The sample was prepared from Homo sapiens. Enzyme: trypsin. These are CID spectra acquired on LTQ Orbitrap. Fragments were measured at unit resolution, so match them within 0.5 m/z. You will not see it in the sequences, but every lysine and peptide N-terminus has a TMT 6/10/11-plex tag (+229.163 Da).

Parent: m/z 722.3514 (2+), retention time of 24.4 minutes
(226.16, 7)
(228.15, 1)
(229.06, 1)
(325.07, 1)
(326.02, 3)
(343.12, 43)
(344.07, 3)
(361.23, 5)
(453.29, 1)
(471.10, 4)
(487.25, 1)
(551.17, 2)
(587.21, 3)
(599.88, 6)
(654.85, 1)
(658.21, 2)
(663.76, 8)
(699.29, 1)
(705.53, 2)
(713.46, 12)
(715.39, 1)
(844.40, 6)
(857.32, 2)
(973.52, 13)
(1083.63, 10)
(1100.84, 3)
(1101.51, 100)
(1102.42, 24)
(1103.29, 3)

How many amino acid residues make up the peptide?
Length: 11 residues.

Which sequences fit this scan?
MPEAGEEQPQV (prob. 0.99)

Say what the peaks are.
y3-H2O	325.07
y3-NH3	326.02
y3	343.12
b1	361.23
y4	471.10
b3	587.21
b4	658.21
parent-H2O^2+	713.46
b6	844.40
y8	857.32
b7	973.52
y10 or b8-H2O	1083.63
b8	1101.51
b8 isotope	1102.42

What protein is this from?
X antigen family member 1 (XAGE1A, Q9HD64), residues 71 to 81.

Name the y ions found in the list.
y3, y4 and y8.

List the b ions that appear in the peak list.
b1, b3, b4, b6, b7 and b8.

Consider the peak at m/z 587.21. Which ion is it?
The identity of the m/z 587.21 peak is b3: the first 3 residues (MPE), charge 1+.